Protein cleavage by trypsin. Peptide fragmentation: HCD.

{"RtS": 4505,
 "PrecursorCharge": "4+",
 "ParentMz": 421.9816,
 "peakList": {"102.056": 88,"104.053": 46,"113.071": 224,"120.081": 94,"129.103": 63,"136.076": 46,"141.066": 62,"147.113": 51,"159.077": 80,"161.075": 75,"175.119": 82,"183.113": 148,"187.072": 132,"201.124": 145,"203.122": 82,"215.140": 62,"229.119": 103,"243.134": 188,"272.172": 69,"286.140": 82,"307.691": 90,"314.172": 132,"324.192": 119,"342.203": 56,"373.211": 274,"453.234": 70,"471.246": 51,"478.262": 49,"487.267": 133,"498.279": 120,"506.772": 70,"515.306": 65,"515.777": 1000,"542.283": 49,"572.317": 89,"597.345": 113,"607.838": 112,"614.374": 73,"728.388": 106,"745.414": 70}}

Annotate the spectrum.
- 175.119: y1+ +R
- 272.172: y2+ +P
- 515.306: y4+ +SR
- 614.374: y5+ +V
- 307.691: y5++
- 745.414: y6+ +M
- 373.211: y6++
- 487.267: y8++ +EV
- 515.777: y9++ +G
- 572.317: y10++ +L
- 607.838: y11++ +A
- 229.119: b2+ +EV
- 342.203: b3+ +L
- 471.246: b4+ +E
- 542.283: b5+ +A
- 498.279: y4-NH3+
- 597.345: y5-NH3+
- 728.388: y6-NH3+
- 478.262: y8-H2O++
- 506.772: y9-H2O++
- 324.192: b3-H2O+
- 453.234: b4-H2O+
- 102.056: a1+
- 201.124: a2+
- 159.077: internal GE-CO
- 187.072: internal GE
- 215.140: internal LE-CO
- 243.134: internal LE
- 286.140: internal GEV
- 314.172: internal LEA
- 104.053: immonium M

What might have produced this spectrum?
EVLEALGEVMVSRPR
Chance of being right: 0.99

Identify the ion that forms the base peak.
It is y9++ at m/z 515.777: the last 9 residues (GEVMVSRPR), charge 2+.

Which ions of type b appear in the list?
b2, b3, b4 and b5.

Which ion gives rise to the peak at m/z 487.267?
You are looking at y8++ at m/z 487.267, which corresponds to the last 8 residues (EVMVSRPR), charge 2+.

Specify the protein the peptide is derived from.
ATP-binding cassette sub-family F member 1 (ABCF1, Q8NE71), residues 830 to 844.